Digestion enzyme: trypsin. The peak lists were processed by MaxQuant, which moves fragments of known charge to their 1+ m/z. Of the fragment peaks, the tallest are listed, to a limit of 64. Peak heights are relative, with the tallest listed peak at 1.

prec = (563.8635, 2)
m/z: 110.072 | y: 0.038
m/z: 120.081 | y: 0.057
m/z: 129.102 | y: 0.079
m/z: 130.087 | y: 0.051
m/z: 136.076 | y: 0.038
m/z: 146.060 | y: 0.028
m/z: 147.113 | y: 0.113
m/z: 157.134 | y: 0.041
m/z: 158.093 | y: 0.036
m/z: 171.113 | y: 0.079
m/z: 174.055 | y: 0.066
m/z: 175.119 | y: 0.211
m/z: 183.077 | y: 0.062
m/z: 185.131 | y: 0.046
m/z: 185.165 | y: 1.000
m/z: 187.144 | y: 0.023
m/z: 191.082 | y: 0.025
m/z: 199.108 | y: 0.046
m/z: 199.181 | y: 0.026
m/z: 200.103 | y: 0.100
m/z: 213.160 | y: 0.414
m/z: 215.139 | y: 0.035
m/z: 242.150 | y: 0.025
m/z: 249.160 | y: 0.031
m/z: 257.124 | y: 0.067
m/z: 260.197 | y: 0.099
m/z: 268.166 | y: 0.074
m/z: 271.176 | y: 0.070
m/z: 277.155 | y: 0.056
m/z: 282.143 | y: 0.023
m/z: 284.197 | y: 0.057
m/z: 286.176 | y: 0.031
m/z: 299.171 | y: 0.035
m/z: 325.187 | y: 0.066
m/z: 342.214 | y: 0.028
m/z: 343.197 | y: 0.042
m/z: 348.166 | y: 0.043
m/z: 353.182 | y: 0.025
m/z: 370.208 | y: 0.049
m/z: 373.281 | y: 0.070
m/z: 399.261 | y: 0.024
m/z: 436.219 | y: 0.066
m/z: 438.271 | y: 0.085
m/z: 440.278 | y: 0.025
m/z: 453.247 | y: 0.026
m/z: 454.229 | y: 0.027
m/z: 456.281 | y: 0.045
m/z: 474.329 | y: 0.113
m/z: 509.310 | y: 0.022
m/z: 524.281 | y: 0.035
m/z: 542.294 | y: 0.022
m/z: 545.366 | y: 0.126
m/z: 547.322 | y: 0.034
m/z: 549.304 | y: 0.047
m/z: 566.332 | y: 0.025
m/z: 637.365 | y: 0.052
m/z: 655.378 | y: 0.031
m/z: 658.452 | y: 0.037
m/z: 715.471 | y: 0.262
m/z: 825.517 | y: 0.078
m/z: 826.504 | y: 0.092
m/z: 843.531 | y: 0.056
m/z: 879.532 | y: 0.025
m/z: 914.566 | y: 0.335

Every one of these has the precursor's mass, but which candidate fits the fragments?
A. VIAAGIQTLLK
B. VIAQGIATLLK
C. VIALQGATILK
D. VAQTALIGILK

Option: B; peptide: VIAQGIATLLK. Compare the matched b and y ions: 9 for A, 11 for B, 9 for C and 5 for D.

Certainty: very high
What each peak is:
| m/z | ion |
|---|---|
| 185.165 | a2 |
| 213.160 | b2 |
| 914.566 | y9 |
| 715.471 | y7 |
| 545.366 | y5 |
| 147.113 | y1 |
| 474.329 | y4 |
| 200.103 | AQ internal |
| 260.197 | y2 |
| 826.504 | y8-NH3 |
| 171.113 | GI internal |
| 129.102 | y1-H2O |
| 825.517 | y8-H2O |
| 268.166 | IAT-H2O internal |
| 373.281 | y3 |
| 257.124 | AQG internal |
| 284.197 | b3 |
| 843.531 | y8 |
| 130.087 | y1-NH3 |
| 370.208 | IAQG internal |
| 185.131 | IA internal |
| 343.197 | GIAT internal |
| 157.134 | IA-CO internal |
| 658.452 | y6 |
| 299.171 | QGI internal |
| 215.139 | TL internal |
| 286.176 | IAT internal |
| 242.150 | GIA internal |
| 399.261 | IATL internal |
| 187.144 | TL-CO internal |